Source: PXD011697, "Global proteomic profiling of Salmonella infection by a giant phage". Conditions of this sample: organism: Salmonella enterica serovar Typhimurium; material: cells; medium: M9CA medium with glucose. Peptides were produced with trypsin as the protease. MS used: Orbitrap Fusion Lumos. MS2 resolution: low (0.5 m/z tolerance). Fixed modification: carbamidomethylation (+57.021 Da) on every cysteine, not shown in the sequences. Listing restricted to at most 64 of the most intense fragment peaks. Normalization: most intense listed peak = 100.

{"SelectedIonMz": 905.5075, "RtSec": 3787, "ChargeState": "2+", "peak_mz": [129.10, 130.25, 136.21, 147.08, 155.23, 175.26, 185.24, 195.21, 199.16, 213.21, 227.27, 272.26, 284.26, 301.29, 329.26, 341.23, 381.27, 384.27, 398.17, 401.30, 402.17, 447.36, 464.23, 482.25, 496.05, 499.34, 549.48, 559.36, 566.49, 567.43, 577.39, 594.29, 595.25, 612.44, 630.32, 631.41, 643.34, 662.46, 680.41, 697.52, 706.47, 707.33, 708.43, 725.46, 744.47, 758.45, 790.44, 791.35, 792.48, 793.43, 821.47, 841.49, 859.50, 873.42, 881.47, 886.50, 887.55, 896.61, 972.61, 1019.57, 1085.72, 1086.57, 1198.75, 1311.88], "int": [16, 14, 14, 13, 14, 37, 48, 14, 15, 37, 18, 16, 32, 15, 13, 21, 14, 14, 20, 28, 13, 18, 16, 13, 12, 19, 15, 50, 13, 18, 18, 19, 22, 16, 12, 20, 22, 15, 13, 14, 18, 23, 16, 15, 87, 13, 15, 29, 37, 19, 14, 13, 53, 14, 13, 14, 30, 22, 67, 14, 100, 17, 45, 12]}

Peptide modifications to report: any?
Negative.

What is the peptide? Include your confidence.
GPENTLILIDGKPVTSR
Certainty: 0.99

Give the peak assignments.
175.26 = y1, 559.36 = y5, 744.47 = y7, 859.50 = y8, 972.61 = y9, 1085.72 = y10, 1198.75 = y11, 1311.88 = y12, 155.23 = b2, 284.26 = b3, 398.17 = b4, 499.34 = b5, 612.44 = b6, 725.46 = b7, 841.49 = y8-H2O, 381.27 = b4-NH3, 482.25 = b5-NH3, 594.29 = b6-H2O, 595.25 = b6-NH3, 821.47 = b8-NH3, 697.52 = a7, 896.61 = precursor-H2O++, 1086.57 = y10 iso1

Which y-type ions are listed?
y1, y5, y7, y8, y9, y10, y11 and y12.

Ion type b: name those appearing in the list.
b2, b3, b4, b5, b6 and b7.